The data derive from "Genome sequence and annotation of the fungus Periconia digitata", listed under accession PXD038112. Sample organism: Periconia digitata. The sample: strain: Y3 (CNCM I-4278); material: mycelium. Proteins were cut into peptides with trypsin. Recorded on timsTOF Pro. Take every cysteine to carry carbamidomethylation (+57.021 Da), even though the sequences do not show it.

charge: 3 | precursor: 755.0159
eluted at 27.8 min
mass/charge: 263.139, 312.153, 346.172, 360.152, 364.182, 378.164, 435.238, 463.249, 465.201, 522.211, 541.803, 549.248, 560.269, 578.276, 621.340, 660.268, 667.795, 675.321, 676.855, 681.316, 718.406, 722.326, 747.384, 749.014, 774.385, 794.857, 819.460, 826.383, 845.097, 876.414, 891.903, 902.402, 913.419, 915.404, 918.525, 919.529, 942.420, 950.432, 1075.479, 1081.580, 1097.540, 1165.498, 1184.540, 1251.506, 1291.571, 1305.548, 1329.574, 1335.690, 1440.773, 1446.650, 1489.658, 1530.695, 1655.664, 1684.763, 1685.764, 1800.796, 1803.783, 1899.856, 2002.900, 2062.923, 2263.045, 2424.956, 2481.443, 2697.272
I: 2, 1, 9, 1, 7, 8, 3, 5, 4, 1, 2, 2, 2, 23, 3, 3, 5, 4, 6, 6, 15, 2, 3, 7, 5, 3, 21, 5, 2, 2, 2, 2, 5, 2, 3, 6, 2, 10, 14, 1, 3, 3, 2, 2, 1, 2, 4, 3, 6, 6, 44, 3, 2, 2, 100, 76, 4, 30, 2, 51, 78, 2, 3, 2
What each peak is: 681.32 y6 | 1305.55 y12 | 1489.66 y14 +PS | 794.86 y15^2+ +V | 1685.76 y16 +P | 1800.80 y17 +D | 1899.86 y18 +V | 950.43 y18^2+ | 2062.92 y19 +Y | 1075.48 y20^2+ +S | 364.18 b3 +LSY | 463.25 b4 +V | 578.28 b5 +D | 675.32 b6 +P | 774.39 b7 +V | 891.90 y17-H2O^2+ | 346.17 b3-H2O | 560.27 b5-H2O | 749.01 precursor-H2O^3+ | 2263.05 precursor | 263.14 internal YV | 312.15 internal VDP | 378.16 internal YVD
First choice: LSYVDPVPSATHAEDGFTNDK
How sure: high
Mods: none
Formula: C99H147N25O36
Precursor mass error: -8.0 ppm
Bonds covered: 9 of 20
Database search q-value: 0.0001
Protein match: DUF221-domain-containing protein (PDIGIT_LOCUS15514, A0A9W4UUW8)
Organism: Periconia digitata
Measured neutral mass: 2262.026 Da
Residues whose order the peaks leave open: P8-S9, A10-D15, G16-K21
Looks chimeric with: GIGHCTTVSPSSYVTPYTPLK (3+), giving 718.41 y6 | 819.46 y7 | 826.38 b8 | 918.53 y8 | 1081.58 y9 | 1446.65 b14